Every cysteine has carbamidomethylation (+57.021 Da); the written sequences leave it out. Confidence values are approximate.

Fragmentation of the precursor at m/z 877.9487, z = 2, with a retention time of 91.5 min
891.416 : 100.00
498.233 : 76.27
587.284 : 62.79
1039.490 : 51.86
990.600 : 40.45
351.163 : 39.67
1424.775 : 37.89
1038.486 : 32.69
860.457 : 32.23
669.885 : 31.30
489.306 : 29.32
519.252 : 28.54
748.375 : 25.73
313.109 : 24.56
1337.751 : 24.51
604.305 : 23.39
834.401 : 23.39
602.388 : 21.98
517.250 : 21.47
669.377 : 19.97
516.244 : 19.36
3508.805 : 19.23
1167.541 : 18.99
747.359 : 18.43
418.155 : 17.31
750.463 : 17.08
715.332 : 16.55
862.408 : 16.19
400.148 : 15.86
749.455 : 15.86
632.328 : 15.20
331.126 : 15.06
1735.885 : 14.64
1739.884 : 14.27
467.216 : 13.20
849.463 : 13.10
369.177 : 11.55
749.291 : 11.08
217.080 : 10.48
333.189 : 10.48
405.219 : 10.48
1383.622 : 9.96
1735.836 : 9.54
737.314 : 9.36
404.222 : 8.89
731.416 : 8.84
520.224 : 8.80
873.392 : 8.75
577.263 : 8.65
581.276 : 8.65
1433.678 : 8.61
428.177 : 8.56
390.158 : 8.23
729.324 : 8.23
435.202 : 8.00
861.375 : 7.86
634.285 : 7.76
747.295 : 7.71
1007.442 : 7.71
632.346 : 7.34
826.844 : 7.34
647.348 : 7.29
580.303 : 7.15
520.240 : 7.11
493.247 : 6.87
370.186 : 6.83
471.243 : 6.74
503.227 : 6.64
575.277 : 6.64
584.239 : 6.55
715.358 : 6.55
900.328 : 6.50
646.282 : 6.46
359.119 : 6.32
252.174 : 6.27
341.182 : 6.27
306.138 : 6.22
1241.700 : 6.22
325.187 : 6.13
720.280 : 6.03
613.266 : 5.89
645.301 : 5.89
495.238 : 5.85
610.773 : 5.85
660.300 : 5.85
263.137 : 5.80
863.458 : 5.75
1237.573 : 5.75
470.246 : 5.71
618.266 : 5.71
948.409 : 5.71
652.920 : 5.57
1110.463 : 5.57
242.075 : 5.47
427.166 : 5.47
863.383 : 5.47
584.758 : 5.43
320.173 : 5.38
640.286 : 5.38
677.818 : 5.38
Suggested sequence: SENSPSYLQFLQTLK - 99%
Formula: C79H123N19O26 | Calculated mass: 1753.8887 Da | Precursor error: -3.3 ppm | Backbone bonds with an ion: 7 of 14 | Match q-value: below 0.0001 | Source protein: Protein transport protein sec24 (sec24, Q9UUI5) | Location: 907-921 | Protein's organism: Schizosaccharomyces pombe
Peaks accounted for: y8 990.600; y12 1424.775; y11^2+ M+1 669.885; y4 489.306; b3-H2O 313.109; y11 1337.751; y5 602.388; y11^2+ 669.377; b4 418.155; b4-H2O 400.148; y6 749.455; b3 331.126; b2 217.080; int. ENSP 428.177; b8-NH3 861.375; b7-H2O 747.295; b6-H2O 584.239

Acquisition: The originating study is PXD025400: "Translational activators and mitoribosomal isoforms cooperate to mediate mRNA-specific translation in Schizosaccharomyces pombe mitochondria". Sample species: Schizosaccharomyces pombe 927. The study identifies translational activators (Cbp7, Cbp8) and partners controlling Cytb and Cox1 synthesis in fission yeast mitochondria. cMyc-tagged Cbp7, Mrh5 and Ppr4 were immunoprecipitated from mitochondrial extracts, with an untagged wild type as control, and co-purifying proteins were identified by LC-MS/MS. The sample: material: mitochondria; extract: anti-cMyc immunoprecipitate. Protein cleavage by trypsin. Tandem mass spectra were obtained on timsTOF Pro.